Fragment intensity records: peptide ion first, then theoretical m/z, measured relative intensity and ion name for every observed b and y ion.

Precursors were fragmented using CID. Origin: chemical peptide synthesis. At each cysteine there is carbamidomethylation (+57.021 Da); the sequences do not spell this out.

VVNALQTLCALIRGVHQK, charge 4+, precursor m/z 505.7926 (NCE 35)
171.104 (rel. 14) y4^3
190.112 (rel. 1) y5^3
199.144 (rel. 20) b2
242.145 (rel. 1) y6^3
256.153 (rel. 1) y4^2
275.171 (rel. 1) y2
279.840 (rel. 1) y7^3
313.187 (rel. 8) b3
317.535 (rel. 1) y8^3
341.214 (rel. 1) y9^3
362.714 (rel. 1) y6^2
384.224 (rel. 8) b4
394.557 (rel. 5) y10^3
412.230 (rel. 1) y3
419.256 (rel. 3) y7^2
432.252 (rel. 7) y11^3
465.934 (rel. 9) y12^3
475.798 (rel. 4) y8^2
497.308 (rel. 73) b5
511.299 (rel. 2) y4
511.317 (rel. 2) y9^2
546.315 (rel. 5) y14^3
568.320 (rel. 1) y5
569.994 (rel. 5) y15^3
582.666 (rel. 1) b16^3
591.332 (rel. 72) y10^2
608.009 (rel. 100) y16^3
625.352 (rel. 3) b17^3
625.367 (rel. 3) b6
647.874 (rel. 18) y11^2
698.398 (rel. 45) y12^2
724.421 (rel. 1) y6
726.414 (rel. 7) b7
755.432 (rel. 1) b14^2
762.427 (rel. 19) y13^2
818.969 (rel. 7) y14^2
839.499 (rel. 1) b8
873.496 (rel. 1) b16^2
999.529 (rel. 1) b9
1070.566 (rel. 1) b10

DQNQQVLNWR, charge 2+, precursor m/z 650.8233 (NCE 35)
244.093 (rel. 13) b2
344.200 (rel. 2) y5^2
358.136 (rel. 6) b3
361.198 (rel. 56) y2
408.230 (rel. 1) y6^2
472.259 (rel. 2) y7^2
475.241 (rel. 97) y3
486.194 (rel. 19) b4
529.281 (rel. 23) y8^2
588.325 (rel. 100) y4
593.310 (rel. 7) y9^2
614.253 (rel. 22) b5
687.394 (rel. 46) y5
713.321 (rel. 46) b6
815.452 (rel. 46) y6
826.405 (rel. 44) b7
940.448 (rel. 23) b8
943.511 (rel. 21) y7
1057.554 (rel. 32) y8
1126.528 (rel. 14) b9

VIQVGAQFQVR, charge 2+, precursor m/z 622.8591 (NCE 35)
175.119 (rel. 1) y1
213.160 (rel. 5) b2
274.187 (rel. 10) y2
339.190 (rel. 2) y5^2
341.218 (rel. 48) b3
374.709 (rel. 1) y6^2
402.246 (rel. 15) y3
403.219 (rel. 3) y7^2
440.287 (rel. 28) b4
452.754 (rel. 1) y8^2
497.308 (rel. 15) b5
516.783 (rel. 79) y9^2
549.314 (rel. 31) y4
568.345 (rel. 18) b6
573.325 (rel. 4) y10^2
677.373 (rel. 27) y5
696.404 (rel. 20) b7
748.410 (rel. 27) y6
805.432 (rel. 100) y7
843.472 (rel. 12) b8
904.500 (rel. 56) y8
971.531 (rel. 13) b9
1032.558 (rel. 15) y9
1070.599 (rel. 18) b10

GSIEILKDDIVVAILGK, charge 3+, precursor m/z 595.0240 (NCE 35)
204.134 (rel. 9) y2
251.173 (rel. 1) y5^2
258.145 (rel. 1) b3
300.708 (rel. 7) y6^2
317.218 (rel. 14) y3
350.242 (rel. 28) y7^2
371.229 (rel. 1) b7^2
387.187 (rel. 3) b4
406.784 (rel. 4) y8^2
428.742 (rel. 1) b8^2
430.302 (rel. 42) y4
464.297 (rel. 1) y9^2
486.256 (rel. 23) b9^2
500.271 (rel. 5) b5
501.340 (rel. 67) y5
521.811 (rel. 2) y10^2
542.798 (rel. 97) b10^2
585.858 (rel. 9) y11^2
592.332 (rel. 1) b11^2
600.408 (rel. 71) y6
613.356 (rel. 8) b6
641.866 (rel. 25) b12^2
642.400 (rel. 52) y12^2
677.385 (rel. 28) b13^2
699.476 (rel. 100) y7
733.927 (rel. 40) b14^2
741.451 (rel. 7) b7
763.464 (rel. 14) y14^2
790.469 (rel. 40) b15^2
812.560 (rel. 3) y8
818.980 (rel. 5) b16^2
820.006 (rel. 4) y15^2
856.477 (rel. 1) b8
863.522 (rel. 1) y16^2
927.587 (rel. 1) y9
971.504 (rel. 32) b9
1042.614 (rel. 1) y10
1084.589 (rel. 36) b10
1170.709 (rel. 1) y11
1183.657 (rel. 8) b11
1282.725 (rel. 1) b12
1283.793 (rel. 1) y12
1353.762 (rel. 1) b13
1396.877 (rel. 1) y13
1466.846 (rel. 1) b14

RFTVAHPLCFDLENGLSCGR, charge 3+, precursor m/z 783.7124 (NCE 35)
232.140 (rel. 2) y2
240.105 (rel. 1) y4^2
288.169 (rel. 2) b5^2
304.177 (rel. 1) b2
325.158 (rel. 2) y6^2
356.698 (rel. 11) b6^2
382.179 (rel. 2) y7^2
392.171 (rel. 6) y3
405.224 (rel. 9) b3
461.767 (rel. 23) b8^2
479.203 (rel. 18) y4
503.243 (rel. 3) y9^2
504.293 (rel. 6) b4
541.782 (rel. 20) b9^2
575.330 (rel. 21) b5
592.287 (rel. 9) y5
615.316 (rel. 5) b10^2
634.290 (rel. 8) y11^2
649.309 (rel. 18) y6
672.830 (rel. 63) b11^2
712.389 (rel. 100) b6
714.306 (rel. 11) y12^2
729.372 (rel. 23) b12^2
763.352 (rel. 34) y7
770.848 (rel. 5) y13^2
793.893 (rel. 9) b13^2
809.442 (rel. 2) b7
819.374 (rel. 45) y14^2
850.914 (rel. 11) b14^2
879.425 (rel. 15) b15^2
892.394 (rel. 22) y8
922.526 (rel. 12) b8
923.422 (rel. 6) y16^2
935.967 (rel. 25) b16^2
979.483 (rel. 9) b17^2
1005.478 (rel. 22) y9
1023.480 (rel. 3) y18^2
1059.498 (rel. 4) b18^2
1082.556 (rel. 6) b9
1088.009 (rel. 6) b19^2
1097.014 (rel. 4) y19^2
1120.505 (rel. 16) y10
1229.625 (rel. 1) b10
1267.574 (rel. 13) y11
1344.652 (rel. 1) b11
1427.604 (rel. 15) y12
1540.688 (rel. 2) y13
1637.741 (rel. 3) y14
1774.800 (rel. 1) y15